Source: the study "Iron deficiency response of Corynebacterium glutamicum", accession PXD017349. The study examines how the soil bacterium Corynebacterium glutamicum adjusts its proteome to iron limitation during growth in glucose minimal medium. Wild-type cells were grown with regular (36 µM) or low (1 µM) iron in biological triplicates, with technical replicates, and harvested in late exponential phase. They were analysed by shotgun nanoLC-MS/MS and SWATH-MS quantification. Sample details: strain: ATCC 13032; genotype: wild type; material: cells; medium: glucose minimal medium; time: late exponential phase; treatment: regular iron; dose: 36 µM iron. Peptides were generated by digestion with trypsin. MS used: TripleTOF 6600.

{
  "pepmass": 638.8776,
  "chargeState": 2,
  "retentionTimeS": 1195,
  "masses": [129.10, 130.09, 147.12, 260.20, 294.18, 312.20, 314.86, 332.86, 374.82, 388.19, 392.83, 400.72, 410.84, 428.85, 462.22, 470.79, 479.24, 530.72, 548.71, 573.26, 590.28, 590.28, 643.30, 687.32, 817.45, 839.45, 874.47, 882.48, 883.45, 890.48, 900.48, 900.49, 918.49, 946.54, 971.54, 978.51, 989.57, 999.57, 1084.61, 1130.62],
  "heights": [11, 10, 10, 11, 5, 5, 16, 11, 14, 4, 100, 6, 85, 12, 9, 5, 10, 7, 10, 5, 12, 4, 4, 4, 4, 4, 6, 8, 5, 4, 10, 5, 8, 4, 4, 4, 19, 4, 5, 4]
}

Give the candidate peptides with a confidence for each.
QGHRQPLTVLK
Confidence: secure, 99%

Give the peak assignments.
{"260.20": "y2", "130.09": "y1-17", "900.48": "b8-18", "479.24": "b4", "462.22": "b4-17", "918.49": "b8", "400.72": "b7-17^2", "687.32": "b6-17", "590.28": "b5-17", "817.45": "b7", "999.57": "b9-18", "1130.62": "b10"}

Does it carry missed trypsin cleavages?
The missed-cleavage count is 1, with no cut after R4.